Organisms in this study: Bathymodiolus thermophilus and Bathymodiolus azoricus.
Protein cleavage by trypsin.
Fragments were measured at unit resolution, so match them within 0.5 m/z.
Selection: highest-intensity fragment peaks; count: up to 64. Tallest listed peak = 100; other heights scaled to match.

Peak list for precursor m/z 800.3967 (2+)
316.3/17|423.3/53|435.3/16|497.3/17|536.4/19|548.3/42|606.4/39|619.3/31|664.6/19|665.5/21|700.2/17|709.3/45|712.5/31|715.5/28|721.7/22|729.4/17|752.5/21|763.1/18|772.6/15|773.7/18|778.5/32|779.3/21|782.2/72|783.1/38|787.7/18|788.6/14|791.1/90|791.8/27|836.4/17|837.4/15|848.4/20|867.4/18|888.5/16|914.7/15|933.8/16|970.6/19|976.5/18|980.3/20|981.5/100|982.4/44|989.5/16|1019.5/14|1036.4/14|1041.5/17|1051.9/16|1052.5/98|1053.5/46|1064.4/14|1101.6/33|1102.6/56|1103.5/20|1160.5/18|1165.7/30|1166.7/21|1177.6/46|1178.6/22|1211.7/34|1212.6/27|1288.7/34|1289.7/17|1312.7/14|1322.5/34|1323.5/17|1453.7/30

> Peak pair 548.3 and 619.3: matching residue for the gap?
The interval measures 71.0 and matches alanine (A), residue mass 71.0.

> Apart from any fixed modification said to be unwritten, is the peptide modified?
No modification to report.

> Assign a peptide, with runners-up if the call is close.
SAEFLANDSEIYIK 99%

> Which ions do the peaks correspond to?
423.3 -> y3; 536.4 -> y4; 665.5 -> y5; 752.5 -> y6; 867.4 -> y7; 981.5 -> y8; 1052.5 -> y9; 1165.7 -> y10; 1312.7 -> y11; 721.7 -> y12++; 435.3 -> b4; 548.3 -> b5; 619.3 -> b6; 848.4 -> b8; 1064.4 -> b10; 1177.6 -> b11; 1453.7 -> b13; 1160.5 -> b11-NH3; 791.1 -> precursor-H2O++; 982.4 -> y8 iso1; 1053.5 -> y9 iso1; 1166.7 -> y10 iso1; 1178.6 -> b11 iso1

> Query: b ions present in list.
b4, b5, b6, b8, b10, b11 and b13.

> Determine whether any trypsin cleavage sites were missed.
The peptide contains none.

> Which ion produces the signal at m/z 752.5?
That's y6 at m/z 752.5, in other words the last 6 residues (SEIYIK), charge 1+.